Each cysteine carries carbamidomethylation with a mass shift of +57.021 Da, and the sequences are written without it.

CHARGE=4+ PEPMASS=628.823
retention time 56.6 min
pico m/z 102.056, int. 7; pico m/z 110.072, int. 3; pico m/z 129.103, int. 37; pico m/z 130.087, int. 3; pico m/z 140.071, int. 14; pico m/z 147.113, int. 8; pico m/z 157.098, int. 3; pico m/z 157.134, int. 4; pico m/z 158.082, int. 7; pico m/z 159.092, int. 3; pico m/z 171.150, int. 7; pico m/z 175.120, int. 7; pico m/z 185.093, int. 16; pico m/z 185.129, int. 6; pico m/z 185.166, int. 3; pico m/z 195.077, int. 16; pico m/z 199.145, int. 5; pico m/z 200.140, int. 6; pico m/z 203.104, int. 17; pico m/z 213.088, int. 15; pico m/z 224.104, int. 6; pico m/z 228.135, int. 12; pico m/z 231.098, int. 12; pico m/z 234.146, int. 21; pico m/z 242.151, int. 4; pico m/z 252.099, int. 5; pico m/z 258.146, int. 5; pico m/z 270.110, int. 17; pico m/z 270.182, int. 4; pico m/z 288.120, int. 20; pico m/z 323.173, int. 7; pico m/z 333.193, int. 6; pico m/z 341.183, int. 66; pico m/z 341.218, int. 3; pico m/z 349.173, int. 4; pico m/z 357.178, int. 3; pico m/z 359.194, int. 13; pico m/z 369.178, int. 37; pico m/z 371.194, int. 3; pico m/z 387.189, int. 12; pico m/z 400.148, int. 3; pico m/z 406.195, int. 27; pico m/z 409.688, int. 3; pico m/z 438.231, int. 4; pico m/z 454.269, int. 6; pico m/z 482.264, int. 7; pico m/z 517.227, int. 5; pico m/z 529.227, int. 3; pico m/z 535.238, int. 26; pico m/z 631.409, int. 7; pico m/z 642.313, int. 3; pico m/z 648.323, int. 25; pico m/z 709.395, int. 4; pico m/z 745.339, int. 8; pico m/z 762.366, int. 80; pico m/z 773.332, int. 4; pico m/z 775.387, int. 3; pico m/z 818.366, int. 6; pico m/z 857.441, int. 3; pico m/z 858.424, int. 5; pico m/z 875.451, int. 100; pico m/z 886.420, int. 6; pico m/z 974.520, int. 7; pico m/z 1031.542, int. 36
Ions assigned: y1+ +R (175.120), y7+ (818.366), y7++ (409.688), b2+ +VV (199.145), b3+ +A (270.182), a2+ (171.150), immonium E (102.056)
Best hit: VVAIVESTSGDKVPPNTPSDEQSR (tentative)

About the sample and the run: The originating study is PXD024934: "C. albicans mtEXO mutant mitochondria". organism=Candida albicans. Recorded for this sample: material: isolated mitochondria; extract: FASP trypsin digest. Proteins were proteolysed with trypsin. Acquisition details: instrument LTQ Orbitrap Elite, fragmentation HCD.